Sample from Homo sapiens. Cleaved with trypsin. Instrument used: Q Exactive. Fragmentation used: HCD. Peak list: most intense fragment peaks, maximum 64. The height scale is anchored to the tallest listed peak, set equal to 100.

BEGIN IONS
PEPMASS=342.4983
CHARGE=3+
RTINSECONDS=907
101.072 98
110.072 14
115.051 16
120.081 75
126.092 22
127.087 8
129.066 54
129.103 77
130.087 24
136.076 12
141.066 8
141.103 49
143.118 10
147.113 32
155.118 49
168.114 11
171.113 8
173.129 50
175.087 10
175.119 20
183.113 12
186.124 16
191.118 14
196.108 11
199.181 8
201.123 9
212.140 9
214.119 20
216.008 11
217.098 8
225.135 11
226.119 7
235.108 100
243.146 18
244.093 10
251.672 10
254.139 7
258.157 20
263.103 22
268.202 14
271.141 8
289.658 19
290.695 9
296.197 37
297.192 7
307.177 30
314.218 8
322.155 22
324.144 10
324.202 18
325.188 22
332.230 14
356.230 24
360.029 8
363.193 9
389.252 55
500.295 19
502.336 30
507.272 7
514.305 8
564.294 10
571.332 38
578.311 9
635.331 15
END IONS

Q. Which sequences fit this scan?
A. GADFAK[GG]M[Oxidation]R
ID confidence: 0.99

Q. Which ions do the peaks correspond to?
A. 175.12: y1 | 322.16: y2 | 564.29: y3 | 635.33: y4 | 129.07: b2 | 244.09: b3 | 258.16: y2-CH4SO | 500.30: y3-CH4SO | 571.33: y4-CH4SO | 101.07: a2 | 120.08: imm(F)

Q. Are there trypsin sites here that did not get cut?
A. There are none.

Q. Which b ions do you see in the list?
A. b2 and b3.

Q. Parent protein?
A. DNA-directed RNA polymerase I subunit RPA2 (POLR1B, Q9H9Y6), residues 475 to 482.

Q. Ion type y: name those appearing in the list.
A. y1, y2, y3 and y4.